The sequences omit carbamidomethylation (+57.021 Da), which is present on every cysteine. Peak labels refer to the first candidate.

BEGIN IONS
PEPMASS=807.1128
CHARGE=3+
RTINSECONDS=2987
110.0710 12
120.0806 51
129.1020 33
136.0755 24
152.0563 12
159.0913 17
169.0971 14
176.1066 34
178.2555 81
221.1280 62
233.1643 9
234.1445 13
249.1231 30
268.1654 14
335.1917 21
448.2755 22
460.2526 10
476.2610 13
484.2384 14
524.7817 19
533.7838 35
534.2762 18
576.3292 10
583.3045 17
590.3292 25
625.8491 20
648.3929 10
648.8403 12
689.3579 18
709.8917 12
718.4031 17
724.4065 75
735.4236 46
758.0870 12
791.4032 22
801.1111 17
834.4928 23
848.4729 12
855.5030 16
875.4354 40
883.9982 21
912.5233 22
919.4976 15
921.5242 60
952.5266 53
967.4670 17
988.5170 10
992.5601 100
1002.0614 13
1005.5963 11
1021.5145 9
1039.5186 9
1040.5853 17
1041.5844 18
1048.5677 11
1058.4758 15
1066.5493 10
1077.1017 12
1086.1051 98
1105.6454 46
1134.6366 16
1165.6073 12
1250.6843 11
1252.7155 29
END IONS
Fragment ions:
- y2, 234.1445
- y3, 335.1917
- y4, 448.2755
- y6, 648.3929
- y7, 735.4236
- y8, 834.4928
- y9, 921.5242
- y10, 992.5601
- y11, 1105.6454
- y12, 1252.7155
- y16^2, 848.4729
- y17^2, 883.9982
- y18^2, 952.5266
- y19^2, 1002.0614
- y21^2, 1086.1051
- y21^3, 724.4065
- y22^3, 758.0870
- b2, 249.1231
- b10, 1039.5186
- y1-18, 129.1020
- y7-17, 718.4031
- y21-18^2, 1077.1017
- b10-18, 1021.5145
- b12-18^2, 648.8403
- a2, 221.1280
- p-18^3, 801.1111
- internal PA, 169.0971
- internal PAV, 268.1654
- internal PAVHA, 476.2610
- immonium H, 110.0710
- immonium F, 120.0806
Rank 1: FTPAVHASLDKFLASVSTVLTSK
Est. probability: 99%
Monoisotopic mass: 2418.3159 Da; Precursor mass error: +0.3 ppm; Intensity explained: 60%; Bond coverage: 17 of 22; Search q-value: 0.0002; Organism: Homo sapiens; Precursor neutral mass: 2418.317 Da; Cleavage: one end was not made by the enzyme

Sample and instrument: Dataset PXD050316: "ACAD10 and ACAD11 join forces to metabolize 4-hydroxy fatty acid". Sample: Homo sapiens. HA/SBP-tagged ACAD10 affinity-purified from HepG2 lysate with anti-HA or streptavidin beads; S-Trap digestion with trypsin/LysC; nano-LC reversed-phase C18 gradient; Orbitrap Fusion Lumos DDA with HCD, Orbitrap MS1/MS2; Proteome Discoverer Sequest search. Experimental condition: material: cell lysate affinity pull-down; extract: anti-HA pull-down. The protein sample was treated with trypsin for digestion. MS/MS on Orbitrap Fusion Lumos, fragmentation by HCD.